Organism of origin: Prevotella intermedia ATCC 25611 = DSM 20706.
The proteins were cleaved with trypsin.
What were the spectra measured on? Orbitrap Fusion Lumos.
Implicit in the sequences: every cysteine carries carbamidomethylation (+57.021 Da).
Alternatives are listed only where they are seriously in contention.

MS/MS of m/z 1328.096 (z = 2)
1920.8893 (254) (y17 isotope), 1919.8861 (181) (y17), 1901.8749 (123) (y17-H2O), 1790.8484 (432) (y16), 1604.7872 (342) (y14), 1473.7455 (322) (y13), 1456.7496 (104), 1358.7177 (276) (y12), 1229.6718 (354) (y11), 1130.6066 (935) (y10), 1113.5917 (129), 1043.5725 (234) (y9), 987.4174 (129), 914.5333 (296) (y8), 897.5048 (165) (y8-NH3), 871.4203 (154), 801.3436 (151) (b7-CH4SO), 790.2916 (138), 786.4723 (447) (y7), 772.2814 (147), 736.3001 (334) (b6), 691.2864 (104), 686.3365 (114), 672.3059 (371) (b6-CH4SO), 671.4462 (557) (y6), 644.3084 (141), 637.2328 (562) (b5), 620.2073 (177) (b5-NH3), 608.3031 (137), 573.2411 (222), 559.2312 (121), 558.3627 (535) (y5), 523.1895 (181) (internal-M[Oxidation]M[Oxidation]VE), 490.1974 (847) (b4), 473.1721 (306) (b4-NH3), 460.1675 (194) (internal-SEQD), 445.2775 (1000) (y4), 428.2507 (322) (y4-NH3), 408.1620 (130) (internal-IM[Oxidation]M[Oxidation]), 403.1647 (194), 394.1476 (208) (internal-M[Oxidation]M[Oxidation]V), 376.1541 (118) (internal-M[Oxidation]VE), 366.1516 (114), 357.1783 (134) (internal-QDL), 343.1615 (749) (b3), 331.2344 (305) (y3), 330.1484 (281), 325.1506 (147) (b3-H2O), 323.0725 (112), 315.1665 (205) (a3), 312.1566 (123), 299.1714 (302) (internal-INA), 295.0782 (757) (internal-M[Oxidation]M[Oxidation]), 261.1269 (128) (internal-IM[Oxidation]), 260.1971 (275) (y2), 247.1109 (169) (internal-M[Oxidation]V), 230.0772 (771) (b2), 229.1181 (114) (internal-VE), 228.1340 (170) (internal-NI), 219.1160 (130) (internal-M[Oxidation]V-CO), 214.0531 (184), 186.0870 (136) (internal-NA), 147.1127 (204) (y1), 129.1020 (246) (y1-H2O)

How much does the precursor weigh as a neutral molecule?
Subtract 1.00728 from the m/z and multiply the result by 2: 2654.177 Da.

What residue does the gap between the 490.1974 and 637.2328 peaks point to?
A difference of 147.0354 is observed; it matches methionine (M) with oxidation, residue mass 147.0354.

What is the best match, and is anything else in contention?
DNIM[Oxidation]M[Oxidation]VEGEMDEVSEQDLINALK
Confidence in the match: 99%

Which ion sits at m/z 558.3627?
That's y5 at m/z 558.3627, in other words the last 5 residues (INALK), charge 1+.

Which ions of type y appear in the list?
y1, y2, y3, y4, y5, y6, y7, y8, y9, y10, y11, y12, y13, y14, y16 and y17.